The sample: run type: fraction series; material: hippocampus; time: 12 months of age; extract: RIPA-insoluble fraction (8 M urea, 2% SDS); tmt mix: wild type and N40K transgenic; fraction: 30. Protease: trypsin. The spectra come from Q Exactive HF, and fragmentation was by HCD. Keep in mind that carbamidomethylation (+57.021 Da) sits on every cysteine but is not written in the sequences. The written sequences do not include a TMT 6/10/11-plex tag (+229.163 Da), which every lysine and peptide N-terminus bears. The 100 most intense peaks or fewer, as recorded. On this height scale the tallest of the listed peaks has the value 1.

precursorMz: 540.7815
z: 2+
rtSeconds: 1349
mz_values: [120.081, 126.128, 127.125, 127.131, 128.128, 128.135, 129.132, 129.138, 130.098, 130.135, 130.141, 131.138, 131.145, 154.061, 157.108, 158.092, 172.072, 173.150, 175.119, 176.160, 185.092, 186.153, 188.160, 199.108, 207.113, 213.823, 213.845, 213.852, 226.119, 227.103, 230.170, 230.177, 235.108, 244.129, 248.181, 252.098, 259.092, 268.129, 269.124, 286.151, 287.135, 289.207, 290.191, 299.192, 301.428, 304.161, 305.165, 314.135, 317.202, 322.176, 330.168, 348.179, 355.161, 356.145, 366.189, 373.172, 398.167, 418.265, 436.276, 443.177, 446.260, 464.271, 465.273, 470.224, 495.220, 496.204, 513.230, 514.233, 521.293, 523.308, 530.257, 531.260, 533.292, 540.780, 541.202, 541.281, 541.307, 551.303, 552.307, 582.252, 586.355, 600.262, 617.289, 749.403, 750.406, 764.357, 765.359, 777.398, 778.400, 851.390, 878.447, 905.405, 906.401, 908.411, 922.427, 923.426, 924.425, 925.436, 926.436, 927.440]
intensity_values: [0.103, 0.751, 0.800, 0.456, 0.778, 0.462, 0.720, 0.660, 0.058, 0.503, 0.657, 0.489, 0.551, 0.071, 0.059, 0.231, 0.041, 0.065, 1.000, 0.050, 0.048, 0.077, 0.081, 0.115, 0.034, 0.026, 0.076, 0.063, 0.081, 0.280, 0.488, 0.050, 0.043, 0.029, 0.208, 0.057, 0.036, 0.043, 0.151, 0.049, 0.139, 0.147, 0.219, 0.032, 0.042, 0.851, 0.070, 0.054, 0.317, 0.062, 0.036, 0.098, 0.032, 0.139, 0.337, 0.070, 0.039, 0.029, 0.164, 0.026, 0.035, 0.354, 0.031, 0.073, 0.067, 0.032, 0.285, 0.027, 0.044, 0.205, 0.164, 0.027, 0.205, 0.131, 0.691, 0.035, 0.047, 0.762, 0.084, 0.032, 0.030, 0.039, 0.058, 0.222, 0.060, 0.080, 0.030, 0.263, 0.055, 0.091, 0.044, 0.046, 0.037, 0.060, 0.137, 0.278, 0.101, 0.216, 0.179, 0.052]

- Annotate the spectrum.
  120.081,imm F
126.128,reporter
127.125,reporter
127.131,reporter
128.128,reporter
128.135,reporter
129.132,reporter
129.138,reporter
130.135,reporter
130.141,reporter
131.138,reporter
131.145,reporter
157.108,y_1-H2O
158.092,y_1-NH3
175.119,y_1
185.092,int SP
199.108,int PE-CO
207.113,int FS-CO
227.103,int PE
230.170,intact tag
235.108,int FS
259.092,int EE
286.151,y_2-H2O
287.135,y_2-NH3
289.207,a_1
304.161,y_2
305.165,y_2 isotope
314.135,int SPE
317.202,b_1
356.145,int PEE
436.276,a_2
443.177,int SPEE
446.260,b_2-H2O
464.271,b_2
465.273,b_2 isotope
513.230,y_4-NH3
514.233,y_4-NH3 isotope
523.308,a_3
530.257,y_4
531.260,y_4 isotope
533.292,b_3-H2O
540.780,precursor 2+
541.281,precursor 2+ isotope
551.303,b_3
552.307,b_3 isotope
600.262,y_5-NH3
617.289,y_5
749.403,a_5
750.406,a_5 isotope
764.357,y_6
765.359,y_6 isotope
777.398,b_5
778.400,b_5 isotope

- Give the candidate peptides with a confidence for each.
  {"SFSPEER": "firm, 99%"}

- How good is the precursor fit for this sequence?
  Calculated m/z: 540.7798; error: +3.2 ppm.

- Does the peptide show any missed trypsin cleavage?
  Missed sites: 0.

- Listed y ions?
  y1, y2, y4, y5 and y6.